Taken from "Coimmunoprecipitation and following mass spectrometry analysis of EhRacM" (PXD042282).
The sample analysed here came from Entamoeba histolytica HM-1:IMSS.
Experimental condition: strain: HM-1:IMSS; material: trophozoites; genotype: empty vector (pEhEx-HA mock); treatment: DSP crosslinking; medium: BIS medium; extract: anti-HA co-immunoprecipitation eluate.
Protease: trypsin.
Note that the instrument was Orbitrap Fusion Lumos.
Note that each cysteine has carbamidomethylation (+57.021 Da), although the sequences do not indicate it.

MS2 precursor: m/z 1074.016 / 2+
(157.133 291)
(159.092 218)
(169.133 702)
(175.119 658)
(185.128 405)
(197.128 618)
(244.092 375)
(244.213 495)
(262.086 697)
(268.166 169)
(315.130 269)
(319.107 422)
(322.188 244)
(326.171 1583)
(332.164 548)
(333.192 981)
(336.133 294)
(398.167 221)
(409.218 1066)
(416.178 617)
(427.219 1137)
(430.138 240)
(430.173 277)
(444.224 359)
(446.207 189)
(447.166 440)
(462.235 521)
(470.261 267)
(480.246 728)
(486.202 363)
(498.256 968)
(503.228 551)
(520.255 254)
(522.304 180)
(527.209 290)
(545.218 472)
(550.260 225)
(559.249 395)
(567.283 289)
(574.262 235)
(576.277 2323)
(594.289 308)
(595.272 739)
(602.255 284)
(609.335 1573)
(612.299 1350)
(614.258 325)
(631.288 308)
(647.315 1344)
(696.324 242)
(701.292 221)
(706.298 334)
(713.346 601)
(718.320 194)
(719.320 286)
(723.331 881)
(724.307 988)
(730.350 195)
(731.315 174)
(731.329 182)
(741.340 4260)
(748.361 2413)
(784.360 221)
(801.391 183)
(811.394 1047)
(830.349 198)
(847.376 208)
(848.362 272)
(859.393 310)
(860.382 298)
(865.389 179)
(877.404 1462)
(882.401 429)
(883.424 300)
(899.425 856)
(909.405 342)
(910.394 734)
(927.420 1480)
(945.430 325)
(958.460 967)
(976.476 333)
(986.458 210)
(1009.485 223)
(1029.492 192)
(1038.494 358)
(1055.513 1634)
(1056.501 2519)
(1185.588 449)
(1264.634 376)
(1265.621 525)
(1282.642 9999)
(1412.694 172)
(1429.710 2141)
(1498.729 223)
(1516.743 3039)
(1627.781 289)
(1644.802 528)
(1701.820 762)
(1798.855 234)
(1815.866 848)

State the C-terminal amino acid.
Arginine, written R.

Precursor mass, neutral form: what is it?
2146.017 Da, which is the difference m/z − 1.00728 multiplied by 2.

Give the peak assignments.
ion	m/z
y1	175.119
y2	322.188
y3	409.218
y4	522.304
y5	609.335
y7	811.394
y8	958.460
y10	1185.588
y11	1282.642
y12	1429.710
y13	1516.743
y14	1644.802
y15	1701.820
y16	1815.866
y18 2+	1038.494
b2	185.128
b3	332.164
b4	446.207
b5	503.228
b6	631.288
b7	718.320
b8	865.389
y11-H2O	1264.634
y11-NH3	1265.621
y12-NH3	1412.694
y13-H2O	1498.729
y14-NH3	1627.781
y16-H2O 2+	899.425
y18-H2O 2+	1029.492
b3-CH4SO	268.166
b5-NH3	486.202
b6-NH3	614.258
b7-NH3	701.292
b8-CH4SO	801.391
b8-H2O	847.376
b8-NH3	848.362
a2	157.133
M(ox)N internal	262.086
M(ox)NG internal	319.107
M(ox)NGQ internal	447.166
INFS internal	462.235

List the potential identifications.
ALM(ox)NGQSFPINFSDSISFR - 0.99

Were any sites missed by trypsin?
None.

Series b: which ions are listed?
b2, b3, b4, b5, b6, b7 and b8.